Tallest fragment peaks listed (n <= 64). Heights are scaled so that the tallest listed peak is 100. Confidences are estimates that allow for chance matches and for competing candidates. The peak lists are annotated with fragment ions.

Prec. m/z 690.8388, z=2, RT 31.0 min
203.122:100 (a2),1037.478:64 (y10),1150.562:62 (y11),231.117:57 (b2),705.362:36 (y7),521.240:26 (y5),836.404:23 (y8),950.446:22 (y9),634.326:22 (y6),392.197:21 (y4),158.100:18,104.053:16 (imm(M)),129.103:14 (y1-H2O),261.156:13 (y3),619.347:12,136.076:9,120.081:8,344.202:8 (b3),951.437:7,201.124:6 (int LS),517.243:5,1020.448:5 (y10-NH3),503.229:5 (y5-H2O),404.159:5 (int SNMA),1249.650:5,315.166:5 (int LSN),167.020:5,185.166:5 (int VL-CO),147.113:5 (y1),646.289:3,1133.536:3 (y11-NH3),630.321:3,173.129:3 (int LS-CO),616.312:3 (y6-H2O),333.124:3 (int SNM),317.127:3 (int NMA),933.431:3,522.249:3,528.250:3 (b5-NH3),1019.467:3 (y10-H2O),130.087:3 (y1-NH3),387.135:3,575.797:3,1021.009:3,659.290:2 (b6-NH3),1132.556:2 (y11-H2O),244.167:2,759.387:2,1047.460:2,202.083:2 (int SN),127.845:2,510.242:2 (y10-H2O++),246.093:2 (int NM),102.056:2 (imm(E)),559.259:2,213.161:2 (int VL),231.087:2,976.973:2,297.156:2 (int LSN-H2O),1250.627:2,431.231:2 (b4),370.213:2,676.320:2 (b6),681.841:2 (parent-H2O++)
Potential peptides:
#1 MVLSNMAIEMGGK (0.99)
Mods: none
Formula: C57H101N15O18S3
Matched intensity: 84%
Bonds covered: 10 of 12
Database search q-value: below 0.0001

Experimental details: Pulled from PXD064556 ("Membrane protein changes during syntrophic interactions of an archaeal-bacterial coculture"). Species in the dataset: Nitratidesulfovibrio vulgaris str. Hildenborough and Methanococcus maripaludis S2. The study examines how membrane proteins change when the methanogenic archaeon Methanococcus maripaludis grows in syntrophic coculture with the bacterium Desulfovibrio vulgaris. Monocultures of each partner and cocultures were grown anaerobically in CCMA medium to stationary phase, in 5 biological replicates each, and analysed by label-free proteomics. Conditions of this sample: treatment: monoculture; material: whole cells; medium: CCMA medium, anaerobic, 37 °C; time: stationary phase. Cleavage enzyme: trypsin. The spectra come from Orbitrap Exploris 480, and fragmentation was by HCD.